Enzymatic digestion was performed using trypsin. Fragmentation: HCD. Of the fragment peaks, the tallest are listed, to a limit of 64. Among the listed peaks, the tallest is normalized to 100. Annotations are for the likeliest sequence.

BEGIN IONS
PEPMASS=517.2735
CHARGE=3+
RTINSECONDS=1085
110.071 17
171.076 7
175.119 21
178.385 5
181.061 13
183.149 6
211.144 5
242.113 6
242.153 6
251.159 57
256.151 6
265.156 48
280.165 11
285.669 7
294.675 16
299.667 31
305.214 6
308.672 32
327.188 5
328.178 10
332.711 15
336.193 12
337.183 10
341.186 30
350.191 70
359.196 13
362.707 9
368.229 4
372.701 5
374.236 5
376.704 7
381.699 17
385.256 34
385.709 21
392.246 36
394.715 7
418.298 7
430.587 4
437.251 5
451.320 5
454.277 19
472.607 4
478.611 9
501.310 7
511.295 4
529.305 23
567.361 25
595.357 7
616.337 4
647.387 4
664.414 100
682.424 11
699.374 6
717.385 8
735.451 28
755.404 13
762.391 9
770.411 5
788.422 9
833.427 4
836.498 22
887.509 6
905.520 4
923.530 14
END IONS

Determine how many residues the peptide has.
Residues: 11.

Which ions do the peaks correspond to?
m/z 175.119: y1 +R
m/z 385.256: y3 +PL
m/z 762.391: y6 +PLS(ph)
m/z 381.699: y6++
m/z 833.427: y7 +A
m/z 392.246: b1 +(tmtpro)-S
m/z 529.305: b2 +H
m/z 265.156: b2++
m/z 616.337: b3 +S
m/z 308.672: b3++
m/z 717.385: b4 +T
m/z 359.196: b4++
m/z 788.422: b5 +A
m/z 394.715: b5++
m/z 368.229: y3-NH3
m/z 454.277: y4-H3PO4
m/z 567.361: y5-H3PO4
m/z 664.414: y6-H3PO4
m/z 332.711: y6-H3PO4++
m/z 735.451: y7-H3PO4
m/z 836.498: y8-H3PO4
m/z 923.530: y9-H3PO4
m/z 511.295: b2-H2O
m/z 256.151: b2-H2O++
m/z 299.667: b3-H2O++
m/z 699.374: b4-H2O
m/z 350.191: b4-H2O++
m/z 770.411: b5-H2O
m/z 385.709: b5-H2O++
m/z 501.310: a2
m/z 183.149: PL-CO internal
m/z 211.144: PL internal
m/z 110.071: Imm-H
m/z 305.214: intact tag

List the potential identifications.
(tmtpro)-SHSTAPLS(ph)PLR (confidence 0.99)

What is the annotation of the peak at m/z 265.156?
mz=265.156; ion=b2++; description=the first 2 residues (SH), charge 2+

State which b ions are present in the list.
b1, b2, b3, b4 and b5.